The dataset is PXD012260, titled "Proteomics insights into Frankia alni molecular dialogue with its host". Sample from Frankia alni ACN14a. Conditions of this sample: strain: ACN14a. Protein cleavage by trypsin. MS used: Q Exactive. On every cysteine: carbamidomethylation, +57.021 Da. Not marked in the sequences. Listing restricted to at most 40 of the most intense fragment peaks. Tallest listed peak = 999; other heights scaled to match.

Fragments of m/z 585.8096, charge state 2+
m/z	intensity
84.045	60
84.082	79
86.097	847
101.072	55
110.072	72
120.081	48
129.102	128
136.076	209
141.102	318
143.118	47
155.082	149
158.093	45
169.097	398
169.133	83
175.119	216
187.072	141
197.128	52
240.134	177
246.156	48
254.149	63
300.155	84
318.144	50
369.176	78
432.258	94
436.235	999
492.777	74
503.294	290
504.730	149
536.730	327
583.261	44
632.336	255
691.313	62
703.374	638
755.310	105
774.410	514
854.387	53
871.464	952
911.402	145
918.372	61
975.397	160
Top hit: ADLPAAEASVAR, confident, 99%
Molecular formula: C49H83N15O18
Theoretical neutral mass: 1169.6041 Da
Error: +0.5 ppm
Matched intensity: 74%
Backbone bonds with an ion: 9 of 11
Protein match: Acetyltransferase, GNAT family (FRAAL6711, Q0RB54)
Location: 19-30
Observed mass: 1169.605 Da
Residues whose order the peaks leave open: A1-D2, S9-V10
Ion assignments:
* 436.235 = y9++
* 871.464 = y9
* 86.097 = imm L/I
* 703.374 = y7
* 774.410 = y8
* 169.097 = int PA
* 141.102 = int PA-CO
* 503.294 = y5
* 632.336 = y6
* 175.119 = y1
* 240.134 = int PAA
* 187.072 = b2
* 432.258 = y4
* 300.155 = b3
* 369.176 = int PAAE
* 492.777 = y10++
* 84.045 = imm E-H2O
* 246.156 = y2
* 158.093 = y1-NH3
Apparently also in the isolation window: VPGYGDNM[Oxidation]FR (2+), giving b2 197.128, b3 254.149, y6 755.310, y7 918.372, y8 975.397